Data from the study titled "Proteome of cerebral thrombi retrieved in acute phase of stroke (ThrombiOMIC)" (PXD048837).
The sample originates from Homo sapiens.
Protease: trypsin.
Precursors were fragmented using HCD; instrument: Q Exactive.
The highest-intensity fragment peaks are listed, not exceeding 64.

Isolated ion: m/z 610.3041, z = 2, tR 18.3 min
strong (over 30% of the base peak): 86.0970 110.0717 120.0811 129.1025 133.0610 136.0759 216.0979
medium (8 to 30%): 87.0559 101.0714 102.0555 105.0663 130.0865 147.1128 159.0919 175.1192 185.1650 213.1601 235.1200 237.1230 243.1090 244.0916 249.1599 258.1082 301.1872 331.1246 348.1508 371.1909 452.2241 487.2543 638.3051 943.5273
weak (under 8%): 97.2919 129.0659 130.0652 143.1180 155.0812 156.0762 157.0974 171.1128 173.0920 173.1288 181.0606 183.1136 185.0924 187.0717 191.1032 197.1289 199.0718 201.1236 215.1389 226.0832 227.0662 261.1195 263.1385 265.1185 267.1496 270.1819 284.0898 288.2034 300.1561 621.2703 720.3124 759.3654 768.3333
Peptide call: VLGEAMTGISQN
Chance of being right: 99%
Lower-ranked matches: none close
PTMs: none
Precursor error: +1.8 ppm
Backbone bonds with an ion: 6 of 11
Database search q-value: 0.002
Source protein: Talin-1 (TLN1, Q9Y490)
Residues: 1402-1413
Organism: Homo sapiens
Neutral mass: 1218.594 Da
Specificity: one end was not made by the enzyme
Order taken from the database: V1-L2, E4-G8
Fragment assignments: 86.0970 (imm(L/I)), 87.0559 (imm(N)), 101.0714 (imm(Q)), 102.0555 (imm(E)), 133.0610 (y1), 185.1650 (a2), 213.1601 (b2), 243.1090 (y2-H2O), 244.0916 (y2-NH3), 258.1082 (int GEA), 261.1195 (y2), 270.1819 (b3), 300.1561 (int LGE), 331.1246 (y3-NH3), 348.1508 (y3), 371.1909 (int LGEA), 759.3654 (b8)